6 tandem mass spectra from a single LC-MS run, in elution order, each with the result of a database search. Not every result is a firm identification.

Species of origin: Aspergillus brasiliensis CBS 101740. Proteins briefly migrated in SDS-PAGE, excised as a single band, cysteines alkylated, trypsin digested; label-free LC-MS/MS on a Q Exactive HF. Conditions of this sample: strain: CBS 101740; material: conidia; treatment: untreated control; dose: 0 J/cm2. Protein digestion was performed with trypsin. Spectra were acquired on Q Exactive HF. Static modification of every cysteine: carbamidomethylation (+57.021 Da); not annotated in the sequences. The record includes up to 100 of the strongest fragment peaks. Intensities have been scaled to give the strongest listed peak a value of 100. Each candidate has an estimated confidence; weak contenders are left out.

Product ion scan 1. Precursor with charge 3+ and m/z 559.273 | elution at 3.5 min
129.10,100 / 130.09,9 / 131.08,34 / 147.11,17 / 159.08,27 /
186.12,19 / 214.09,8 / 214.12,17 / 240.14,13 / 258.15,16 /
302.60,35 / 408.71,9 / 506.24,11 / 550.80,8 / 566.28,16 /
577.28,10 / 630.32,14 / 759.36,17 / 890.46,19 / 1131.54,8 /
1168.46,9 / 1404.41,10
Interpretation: SAEEKPAEEKATEEK
ID confidence: fairly high, 90%
Intensity explained: 68%
Neutral mass: 1674.797 Da
Annotated peaks:
147.11,y1
506.24,y4
577.28,y5
1131.54,y10
566.28,y10 2+
630.32,y11 2+
759.36,y13 2+
159.08,b2
129.10,y1-H2O
130.09,y1-NH3
258.15,y2-H2O
408.71,y7-H2O 2+
131.08,a2

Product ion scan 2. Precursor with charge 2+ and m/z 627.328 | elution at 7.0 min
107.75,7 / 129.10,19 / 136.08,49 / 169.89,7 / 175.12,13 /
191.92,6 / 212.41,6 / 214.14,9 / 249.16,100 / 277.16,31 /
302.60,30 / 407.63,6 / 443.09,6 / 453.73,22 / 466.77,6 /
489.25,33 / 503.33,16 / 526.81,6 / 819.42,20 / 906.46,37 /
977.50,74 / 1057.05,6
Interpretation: YIASGSGDKTVR
ID confidence: fairly high, 90%
Intensity explained: 78%
Neutral mass: 1252.641 Da
Annotated peaks:
175.12,y1
503.33,y4
819.42,y8
906.46,y9
453.73,y9 2+
977.50,y10
489.25,y10 2+
277.16,b2
249.16,a2
136.08,imm. Y

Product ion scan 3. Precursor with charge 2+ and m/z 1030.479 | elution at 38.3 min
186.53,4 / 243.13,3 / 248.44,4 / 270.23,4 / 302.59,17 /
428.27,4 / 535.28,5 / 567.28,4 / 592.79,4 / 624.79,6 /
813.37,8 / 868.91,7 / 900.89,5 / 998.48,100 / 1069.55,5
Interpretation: LEQPSAADDSVGM(ox)WERPR
ID confidence: low, 60%
Next best: another sequence or form (low, 40%)
Neutral mass: 2058.943 Da
Annotated peaks:
428.27,y3
567.28,y9 2+
624.79,y10 2+
243.13,b2
535.28,y9-CH4SO 2+
592.79,y10-CH4SO 2+
900.89,y16-NH3 2+
998.48,parent-CH4SO 2+

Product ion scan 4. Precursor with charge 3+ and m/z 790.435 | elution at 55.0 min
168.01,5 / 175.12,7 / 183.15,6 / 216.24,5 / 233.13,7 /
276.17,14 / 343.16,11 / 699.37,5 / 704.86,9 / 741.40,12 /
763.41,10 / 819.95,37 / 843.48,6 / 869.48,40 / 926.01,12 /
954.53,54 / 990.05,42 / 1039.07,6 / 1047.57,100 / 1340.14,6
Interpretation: FKDAGLVLQNPTLEGVNELRR
ID confidence: fairly high, 90%
Intensity explained: 83%
Neutral mass: 2368.283 Da
Annotated peaks:
175.12,y1
843.48,y7
763.41,y13 2+
819.95,y14 2+
869.48,y15 2+
954.53,y17 2+
990.05,y18 2+
1047.57,y19 2+
276.17,b2
1039.07,y19-NH3 2+
343.16,int. VNE

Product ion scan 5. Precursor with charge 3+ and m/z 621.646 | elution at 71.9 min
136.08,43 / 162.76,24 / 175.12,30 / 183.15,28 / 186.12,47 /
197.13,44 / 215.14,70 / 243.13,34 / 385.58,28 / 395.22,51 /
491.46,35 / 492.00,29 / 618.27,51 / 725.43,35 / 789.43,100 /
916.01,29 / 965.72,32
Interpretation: EIELAEIEM(ox)PGLM(ox)SIR
ID confidence: low, 60%
Next best: another sequence or form (low, 40%)
Neutral mass: 1861.916 Da
Annotated peaks:
175.12,y1
789.43,y7
395.22,y7 2+
243.13,b2
725.43,y7-CH4SO
215.14,a2

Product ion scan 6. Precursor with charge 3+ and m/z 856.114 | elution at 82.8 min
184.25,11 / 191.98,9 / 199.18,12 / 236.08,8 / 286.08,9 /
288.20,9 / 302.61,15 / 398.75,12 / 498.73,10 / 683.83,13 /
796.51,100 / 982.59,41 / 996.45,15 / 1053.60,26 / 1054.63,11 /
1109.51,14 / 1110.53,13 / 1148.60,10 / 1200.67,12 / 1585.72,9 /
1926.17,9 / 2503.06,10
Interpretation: QVEGHTICALGEAFAWPIQGLIR
ID confidence: fairly high, 90%
Intensity explained: 63%
Neutral mass: 2565.320 Da
Annotated peaks:
288.20,y2
796.51,y7
398.75,y7 2+
982.59,y8
1053.60,y9
1200.67,y10
996.45,b9
498.73,b9 2+
683.83,b13 2+